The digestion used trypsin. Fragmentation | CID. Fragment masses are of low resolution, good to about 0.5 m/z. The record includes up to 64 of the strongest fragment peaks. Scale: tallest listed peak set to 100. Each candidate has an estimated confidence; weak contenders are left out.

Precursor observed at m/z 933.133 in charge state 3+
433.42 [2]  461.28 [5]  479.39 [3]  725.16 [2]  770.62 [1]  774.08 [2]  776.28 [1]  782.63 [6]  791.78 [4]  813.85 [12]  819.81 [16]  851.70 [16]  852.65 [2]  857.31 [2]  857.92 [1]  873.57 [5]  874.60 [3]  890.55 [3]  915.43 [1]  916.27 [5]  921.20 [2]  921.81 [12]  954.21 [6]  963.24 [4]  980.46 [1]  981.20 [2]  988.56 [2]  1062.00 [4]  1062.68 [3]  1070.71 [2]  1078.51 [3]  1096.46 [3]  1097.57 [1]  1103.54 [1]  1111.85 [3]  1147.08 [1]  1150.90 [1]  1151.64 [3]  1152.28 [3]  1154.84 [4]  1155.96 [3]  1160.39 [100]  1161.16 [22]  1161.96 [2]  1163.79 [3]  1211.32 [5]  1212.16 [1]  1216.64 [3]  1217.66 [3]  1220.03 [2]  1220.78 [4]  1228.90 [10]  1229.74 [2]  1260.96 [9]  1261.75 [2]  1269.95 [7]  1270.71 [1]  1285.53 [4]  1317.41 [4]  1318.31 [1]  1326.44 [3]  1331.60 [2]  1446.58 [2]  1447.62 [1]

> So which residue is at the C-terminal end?
Lysine, K.

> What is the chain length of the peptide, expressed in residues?
It has 23 residues.

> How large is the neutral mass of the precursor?
2796.377 Da, obtained as 3 × (m/z − 1.00728).

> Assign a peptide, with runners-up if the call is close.
EVIHPVYEEVRDDNNDTNWLVLK, 99%

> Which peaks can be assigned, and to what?
873.57: y7, 1216.64: y10 +NND, 851.70: y14++, 916.27: y15++ +E, 1111.85: y18++ +VYE, 1160.39: y19++ +P, 1228.90: y20++ +H, 819.81: y20+++, 479.39: b4, 1096.46: b9, 963.24: b16++, 1070.71: b18++ +TN, 1163.79: b19++ +W, 461.28: b4-H2O, 1078.51: b9-H2O, 1260.96: b21-H2O++ or b21-NH3++, 874.60: y7 M+1, 1097.57: b9 M+1, 1217.66: y10 M+1

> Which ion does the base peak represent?
The signal at m/z 1160.39 corresponds to y19++, namely the last 19 residues (PVYEEVRDDNNDTNWLVLK), charge 2+.

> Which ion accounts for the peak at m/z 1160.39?
Ion y19++ is the peak at m/z 1160.39: the last 19 residues (PVYEEVRDDNNDTNWLVLK), charge 2+.